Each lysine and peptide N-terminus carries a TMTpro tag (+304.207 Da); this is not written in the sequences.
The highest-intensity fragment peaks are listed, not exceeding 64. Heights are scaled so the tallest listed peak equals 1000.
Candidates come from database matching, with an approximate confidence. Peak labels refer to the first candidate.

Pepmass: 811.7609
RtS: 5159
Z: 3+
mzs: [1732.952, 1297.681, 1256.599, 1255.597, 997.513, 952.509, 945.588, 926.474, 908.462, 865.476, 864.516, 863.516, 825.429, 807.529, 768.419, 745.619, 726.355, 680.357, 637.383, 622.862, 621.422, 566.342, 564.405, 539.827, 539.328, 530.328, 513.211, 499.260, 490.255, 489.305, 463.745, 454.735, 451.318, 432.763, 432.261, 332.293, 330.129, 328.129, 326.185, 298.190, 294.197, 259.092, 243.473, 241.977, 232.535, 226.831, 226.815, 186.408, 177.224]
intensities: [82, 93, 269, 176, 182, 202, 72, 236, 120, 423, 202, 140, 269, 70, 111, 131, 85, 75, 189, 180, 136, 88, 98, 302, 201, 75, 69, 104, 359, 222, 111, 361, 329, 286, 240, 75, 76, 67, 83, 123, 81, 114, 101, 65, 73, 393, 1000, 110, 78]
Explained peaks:
internal AEE: 330.129
y1: 451.318
y2: 566.342
y3: 637.383
b3: 726.355
y4: 768.419
b4: 825.429
y5: 865.476
b5-H2O: 908.462
b5: 926.474
y6: 952.509
b6: 997.513
b8: 1255.597
b8 M+1: 1256.599
Hits:
1) YET(fo)VTAEELLSPMADK: 85%
Modifications: formylation on T3 | Molecular formula: C95[13C]14H175N19[15N]4O36S | Mass error: -1.4 ppm | Explained intensity: 32% | Cleavages seen: 11 of 15 | Neutral mass: 2432.261 Da | Residues the ladder does not order: Y1-T3

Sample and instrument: Proteins were digested with trypsin. Mass spectrometer used: Orbitrap Fusion Lumos.